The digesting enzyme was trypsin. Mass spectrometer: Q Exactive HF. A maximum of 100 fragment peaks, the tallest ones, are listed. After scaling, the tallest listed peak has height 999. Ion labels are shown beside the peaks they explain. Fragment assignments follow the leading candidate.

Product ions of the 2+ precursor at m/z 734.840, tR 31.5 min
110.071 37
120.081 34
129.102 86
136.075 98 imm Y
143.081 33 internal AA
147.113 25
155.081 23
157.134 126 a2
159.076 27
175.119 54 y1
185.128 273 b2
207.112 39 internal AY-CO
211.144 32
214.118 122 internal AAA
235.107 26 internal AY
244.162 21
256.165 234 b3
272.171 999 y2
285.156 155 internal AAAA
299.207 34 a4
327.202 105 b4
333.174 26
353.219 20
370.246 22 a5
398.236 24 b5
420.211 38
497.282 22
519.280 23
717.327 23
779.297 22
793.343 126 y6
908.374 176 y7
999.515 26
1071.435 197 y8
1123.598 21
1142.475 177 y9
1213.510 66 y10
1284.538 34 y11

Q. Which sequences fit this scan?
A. IAAAAYDYENDPR, 0.99

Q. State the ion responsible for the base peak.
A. The ion y2 gives the peak at m/z 272.171; it corresponds to the last 2 residues (PR), charge 1+.

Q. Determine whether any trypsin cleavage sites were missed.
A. No missed cleavages.

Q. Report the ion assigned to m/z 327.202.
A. It is b4 at m/z 327.202: the first 4 residues (IAAA), charge 1+.

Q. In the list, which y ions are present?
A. y1, y2, y6, y7, y8, y9, y10 and y11.